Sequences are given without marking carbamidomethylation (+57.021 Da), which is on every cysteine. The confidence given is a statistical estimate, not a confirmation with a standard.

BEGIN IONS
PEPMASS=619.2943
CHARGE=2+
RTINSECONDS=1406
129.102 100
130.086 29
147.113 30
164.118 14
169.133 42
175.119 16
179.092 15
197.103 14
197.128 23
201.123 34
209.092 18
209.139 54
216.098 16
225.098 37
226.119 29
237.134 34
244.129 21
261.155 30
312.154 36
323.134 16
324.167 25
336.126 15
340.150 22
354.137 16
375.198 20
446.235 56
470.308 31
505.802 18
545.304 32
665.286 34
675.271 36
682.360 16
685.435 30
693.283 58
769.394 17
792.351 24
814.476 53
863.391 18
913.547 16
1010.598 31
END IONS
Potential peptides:
#1 [-17.0265]-QDIESHVANNK [99%]
Monoisotopic mass: 1236.5735 Da; Error: +0.5 ppm; Explained intensity: 51%; Bonds covered: 8 of 10; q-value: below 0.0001; Observed mass: 1236.574 Da
Peaks accounted for: 129.102 [y_1-H2O]; 130.086 [y_1-NH3]; 147.113 [y_1]; 244.129 [y_2-NH3]; 261.155 [y_2]; 312.154 [a_3]; 324.167 [internal-SHV]; 340.150 [b_3]; 375.198 [y_3]; 446.235 [y_4]; 545.304 [y_5]; 665.286 [a_6]; 675.271 [b_6-H2O]; 682.360 [y_6]; 693.283 [b_6]; 769.394 [y_7]; 792.351 [b_7]; 863.391 [b_8]
Probable second peptide in the scan: EVPVESKPVVR, charge 2, m/z 619.86; its peaks: 175.119 [y_1]; 470.308 [y_4]; 685.435 [y_6]; 814.476 [y_7]; 913.547 [y_8]; 1010.598 [y_9]

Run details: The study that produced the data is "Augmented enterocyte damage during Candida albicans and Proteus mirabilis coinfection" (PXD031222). Species in the dataset: Candida albicans and Proteus mirabilis HI4320. Conditions of this sample: strain: HI4320; medium: KBM cell culture medium; treatment: none (unconditioned medium); time: 5 h. The digestion used trypsin. Acquisition instrument: Q Exactive HF.